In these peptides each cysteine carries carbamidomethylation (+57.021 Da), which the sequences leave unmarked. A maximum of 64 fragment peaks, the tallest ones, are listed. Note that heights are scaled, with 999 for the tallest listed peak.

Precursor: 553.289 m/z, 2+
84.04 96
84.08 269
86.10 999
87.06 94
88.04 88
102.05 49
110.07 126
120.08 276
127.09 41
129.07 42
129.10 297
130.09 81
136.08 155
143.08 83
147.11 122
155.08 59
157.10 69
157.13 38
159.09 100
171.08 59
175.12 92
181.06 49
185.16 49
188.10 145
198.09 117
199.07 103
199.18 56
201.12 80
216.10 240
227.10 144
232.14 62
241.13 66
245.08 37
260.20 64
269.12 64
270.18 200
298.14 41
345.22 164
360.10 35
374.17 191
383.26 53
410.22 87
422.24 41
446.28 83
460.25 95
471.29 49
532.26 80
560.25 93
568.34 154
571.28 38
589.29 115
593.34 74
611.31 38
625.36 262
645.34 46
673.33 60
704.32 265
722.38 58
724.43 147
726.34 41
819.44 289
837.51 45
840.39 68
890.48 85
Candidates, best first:
- NTAPEFWLK, probability 99%
Theoretical neutral mass: 1104.5604 Da
Intensity explained: 58%
Backbone bonds with an ion: 7 of 8
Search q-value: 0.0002
Protein: PIK3CA_B_D (MEDL_61433, A0A8S3V4B9)
Location: 275-283
Species: Mytilus edulis
Measured neutral mass: 1104.563 Da
Order taken from the database: N1-T2
Ion assignments: imm E-H2O at 84.04, imm K-NH3 at 84.08, imm L/I at 86.10, a1 at 87.06, imm E at 102.05, imm F at 120.08, y1-H2O at 129.10, y1-NH3 at 130.09, y1 at 147.11, imm W at 159.09, a2 at 188.10, b2-H2O at 198.09, b2-NH3 at 199.07, b2 at 216.10, int PE at 227.10, y2 at 260.20, b3-H2O at 269.12, int APE at 298.14, int PEF at 374.17, y6^2 at 410.22, y3 at 446.28, int PEFW at 560.25, y4 at 593.34, int PEFWL at 673.33, y5 at 722.38, y6 at 819.44, y7 at 890.48

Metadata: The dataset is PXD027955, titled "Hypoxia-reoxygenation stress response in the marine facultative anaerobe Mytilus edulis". The sample was obtained from Mytilus edulis. Conditions of this sample: material: digestive gland mitochondria; extract: phosphoprotein enrichment; treatment: hypoxia-reoxygenation (10 min anoxia, 15 min reoxygenation). Proteolytic enzyme: trypsin. The data come from Q Exactive.